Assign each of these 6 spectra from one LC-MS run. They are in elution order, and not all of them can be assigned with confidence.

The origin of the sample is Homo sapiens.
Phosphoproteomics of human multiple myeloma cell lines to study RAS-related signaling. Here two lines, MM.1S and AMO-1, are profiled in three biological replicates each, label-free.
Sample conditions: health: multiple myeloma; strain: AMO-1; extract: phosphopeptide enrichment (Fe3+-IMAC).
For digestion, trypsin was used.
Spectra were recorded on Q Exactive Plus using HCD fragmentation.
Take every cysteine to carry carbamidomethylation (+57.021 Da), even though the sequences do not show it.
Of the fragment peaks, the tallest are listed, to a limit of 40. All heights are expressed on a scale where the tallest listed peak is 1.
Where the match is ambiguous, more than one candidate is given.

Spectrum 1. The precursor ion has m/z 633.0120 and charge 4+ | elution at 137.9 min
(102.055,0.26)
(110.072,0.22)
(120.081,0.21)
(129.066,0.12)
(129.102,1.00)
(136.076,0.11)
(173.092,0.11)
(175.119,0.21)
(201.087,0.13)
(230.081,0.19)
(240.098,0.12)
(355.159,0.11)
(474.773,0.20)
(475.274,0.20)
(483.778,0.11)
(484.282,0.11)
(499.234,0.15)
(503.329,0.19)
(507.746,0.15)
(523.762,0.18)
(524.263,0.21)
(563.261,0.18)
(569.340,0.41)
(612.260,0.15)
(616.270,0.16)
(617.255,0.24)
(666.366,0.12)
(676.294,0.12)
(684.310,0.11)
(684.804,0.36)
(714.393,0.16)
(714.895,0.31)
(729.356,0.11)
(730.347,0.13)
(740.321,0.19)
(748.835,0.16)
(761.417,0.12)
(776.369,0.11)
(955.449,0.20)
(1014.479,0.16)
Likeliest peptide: QKDFDIAEQNES(ph)S(ph)DEESLRK with an M+1 precursor (confidence 55%) / none of these (confidence 45%)
Annotation:
mz,ion
503.329,y4
761.417,y6
129.102,y1-H2O
120.081,b2-H2O++
355.159,b3-NH3
616.270,b5-H2O
617.255,b5-NH3
729.356,b6-H2O
730.347,b6-NH3
102.055,imm(E)

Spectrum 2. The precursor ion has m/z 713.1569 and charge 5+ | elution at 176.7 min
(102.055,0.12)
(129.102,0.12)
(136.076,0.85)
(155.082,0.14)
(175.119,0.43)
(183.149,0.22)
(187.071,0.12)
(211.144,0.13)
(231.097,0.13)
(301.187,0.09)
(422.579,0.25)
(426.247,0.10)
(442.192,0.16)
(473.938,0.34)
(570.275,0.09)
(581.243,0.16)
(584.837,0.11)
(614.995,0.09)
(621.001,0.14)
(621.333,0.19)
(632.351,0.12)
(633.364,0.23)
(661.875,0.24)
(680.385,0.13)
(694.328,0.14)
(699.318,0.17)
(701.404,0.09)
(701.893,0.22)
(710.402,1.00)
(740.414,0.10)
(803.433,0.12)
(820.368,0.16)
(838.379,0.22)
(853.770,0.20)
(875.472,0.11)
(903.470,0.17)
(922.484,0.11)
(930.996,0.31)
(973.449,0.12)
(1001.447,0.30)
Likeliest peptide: RSS(ph)LGLSGYPLTEEEPGTGEPGPGGPYPRPLRR with an M+2 precursor (confidence 45%) / RS(ph)SLGLSGYPLTEEEPGTGEPGPGGPYPRPLRR with an M+2 precursor (confidence 45%)
The fragments leave the site open.
Annotation (best match):
mz,ion
175.119,y1
584.837,y10++
633.364,y11++
422.579,y11+++
661.875,y12++
710.402,y13++
473.938,y13+++
803.433,y15++
930.996,y18++
621.001,y18+++
853.770,y24+++
581.243,b5
694.328,b6
838.379,b8
1001.447,b9
701.893,y13-NH3++
922.484,y18-NH3++
426.247,b4-H3PO4
820.368,b8-H2O
903.470,b9-H3PO4
973.449,a9
155.082,int PG
183.149,int PL-CO
187.071,int GE
211.144,int PL
231.097,int TE
442.192,int PGTGE
570.275,int PLTEE
699.318,int PLTEEE
102.055,imm(E)
136.076,imm(Y)
621.333,y18+++ 13C

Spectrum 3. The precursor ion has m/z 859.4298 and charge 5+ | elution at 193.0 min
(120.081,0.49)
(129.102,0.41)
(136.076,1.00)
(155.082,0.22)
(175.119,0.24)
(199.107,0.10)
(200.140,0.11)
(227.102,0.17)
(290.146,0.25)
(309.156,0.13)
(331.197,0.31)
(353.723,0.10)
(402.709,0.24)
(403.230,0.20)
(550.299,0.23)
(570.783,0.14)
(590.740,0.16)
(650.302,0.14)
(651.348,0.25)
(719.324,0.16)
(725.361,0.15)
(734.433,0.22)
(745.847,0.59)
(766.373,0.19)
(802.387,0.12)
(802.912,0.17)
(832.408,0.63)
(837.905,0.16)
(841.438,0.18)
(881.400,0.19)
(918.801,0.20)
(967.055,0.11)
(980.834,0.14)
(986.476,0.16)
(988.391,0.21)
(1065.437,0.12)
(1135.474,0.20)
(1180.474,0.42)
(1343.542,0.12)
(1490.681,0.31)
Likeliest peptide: RLS(ph)NVS(ph)LPGPGLSVPRPLQPEYVALPSEESHVHQEPSK with an M+2 precursor (confidence 90%)
Annotation:
mz,ion
331.197,y3
725.361,y6
1490.681,y13
745.847,y13++
802.387,y14++
837.905,y15++
918.801,y24+++
980.834,y26+++
650.302,b5
129.102,y1-H2O
719.324,b6-H3PO4
832.408,b7-H3PO4
986.476,b9-H3PO4
570.783,b11-H3PO4++
155.082,int PG
199.107,int PE-CO
227.102,int PE
309.156,int PGPG
136.076,imm(Y)

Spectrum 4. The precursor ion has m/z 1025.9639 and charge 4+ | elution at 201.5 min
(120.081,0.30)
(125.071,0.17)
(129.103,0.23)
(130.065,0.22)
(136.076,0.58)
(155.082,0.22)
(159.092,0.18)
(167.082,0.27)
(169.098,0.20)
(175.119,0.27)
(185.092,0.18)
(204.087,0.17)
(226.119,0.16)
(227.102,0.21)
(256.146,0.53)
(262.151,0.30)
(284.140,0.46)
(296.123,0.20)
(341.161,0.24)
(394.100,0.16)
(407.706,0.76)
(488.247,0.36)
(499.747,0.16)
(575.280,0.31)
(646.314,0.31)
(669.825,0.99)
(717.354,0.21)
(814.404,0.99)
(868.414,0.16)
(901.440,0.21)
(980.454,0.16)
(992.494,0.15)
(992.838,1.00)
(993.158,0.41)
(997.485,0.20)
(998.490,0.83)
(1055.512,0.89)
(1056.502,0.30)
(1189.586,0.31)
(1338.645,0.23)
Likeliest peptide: QSHFPETLGPPSASS(ph)PES(ph)PVLAASPEPWGPSPAASPESR with an M+2 precursor (confidence 20%) / QSHFPETLGPPSASS(ph)PESPVLAAS(ph)PEPWGPSPAASPESR with an M+2 precursor (confidence 20%) / QSHFPETLGPPSASSPES(ph)PVLAAS(ph)PEPWGPSPAASPESR with an M+2 precursor (confidence 15%) / QSHFPETLGPPSAS(ph)S(ph)PESPVLAASPEPWGPSPAASPESR with an M+2 precursor (confidence 5%) / none of these (confidence 40%)
The fragments leave the site open.
Annotation (best match):
mz,ion
175.119,y1
262.151,y2
488.247,y4
575.280,y5
646.314,y6
717.354,y7
814.404,y8
407.706,y8++
901.440,y9
998.490,y10
499.747,y10++
1055.512,y11
1338.645,y13
669.825,y13++
980.454,b9-NH3
155.082,int GP
167.082,int PS-H2O
169.098,int PA
185.092,int PS
227.102,int PE
256.146,int PW-CO
284.140,int PW
341.161,int PWG
394.100,int S(ph)PE
120.081,imm(F)
159.092,imm(W)

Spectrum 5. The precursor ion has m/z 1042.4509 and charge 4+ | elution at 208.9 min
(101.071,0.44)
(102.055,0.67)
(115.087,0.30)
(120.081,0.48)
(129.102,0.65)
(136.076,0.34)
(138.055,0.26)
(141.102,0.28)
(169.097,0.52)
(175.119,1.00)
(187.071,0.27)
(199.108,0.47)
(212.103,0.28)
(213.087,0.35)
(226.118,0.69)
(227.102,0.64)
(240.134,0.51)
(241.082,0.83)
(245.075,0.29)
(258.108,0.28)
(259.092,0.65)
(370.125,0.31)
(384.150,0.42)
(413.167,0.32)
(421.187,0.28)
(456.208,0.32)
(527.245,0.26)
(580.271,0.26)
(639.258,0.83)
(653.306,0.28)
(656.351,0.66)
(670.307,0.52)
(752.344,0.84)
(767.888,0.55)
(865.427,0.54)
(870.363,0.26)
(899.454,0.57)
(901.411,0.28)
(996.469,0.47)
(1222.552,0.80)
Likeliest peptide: KEPDAEPAEGEEEEAQPAATDAPNGDLT(ph)PEMILSMMDR with an M+2 precursor (confidence 90%)
Annotation:
mz,ion
175.119,y1
421.187,y3
639.258,y5
752.344,y6
865.427,y7
996.469,y8
670.307,b6
870.363,b16++
653.306,y11-H3PO4++
901.411,y16-H3PO4++
240.134,b2-H2O
169.097,b3-H2O++
227.102,b4-NH3++
187.071,int DA
212.103,int PN
213.087,int PD
226.118,int QP
241.082,int EE-H2O
258.108,int AEG
259.092,int EE
384.150,int PNGD
413.167,int EPDA
456.208,int PAATD
527.245,int PAATDA
101.071,imm(Q)
102.055,imm(E)

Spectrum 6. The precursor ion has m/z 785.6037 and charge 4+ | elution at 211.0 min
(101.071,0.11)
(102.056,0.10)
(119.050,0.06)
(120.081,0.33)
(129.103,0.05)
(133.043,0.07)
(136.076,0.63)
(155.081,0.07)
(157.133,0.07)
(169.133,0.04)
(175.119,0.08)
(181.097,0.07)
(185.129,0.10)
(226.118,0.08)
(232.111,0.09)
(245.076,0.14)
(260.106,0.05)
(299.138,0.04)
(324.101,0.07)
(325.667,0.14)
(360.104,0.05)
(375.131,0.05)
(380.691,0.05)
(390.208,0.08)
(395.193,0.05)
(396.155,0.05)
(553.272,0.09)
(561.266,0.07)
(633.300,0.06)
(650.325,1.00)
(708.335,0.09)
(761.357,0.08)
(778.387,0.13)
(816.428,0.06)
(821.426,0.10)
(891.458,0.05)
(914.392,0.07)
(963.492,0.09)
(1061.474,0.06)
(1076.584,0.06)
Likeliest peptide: ALAPS(ph)PPAEFIYYCVDEDELQPYTNR with an M+1 precursor (confidence 90%)
Annotation:
mz,ion
175.119,y1
390.208,y3
553.272,y4
650.325,y5
325.667,y5++
778.387,y6
891.458,y7
185.129,b2
914.392,b9
1061.474,b10
633.300,y5-NH3
761.357,y6-NH3
380.691,y6-H2O++
816.428,b9-H3PO4
963.492,b10-H3PO4
1076.584,b11-H3PO4
157.133,a2
226.118,int QP
232.111,int CV-CO
245.076,int DE
260.106,int CV
324.101,int YC
360.104,int DED
375.131,int CVD
395.193,int PPAE
101.071,imm(Q)
102.056,imm(E)
120.081,imm(F)
133.043,imm(C(cam))
136.076,imm(Y)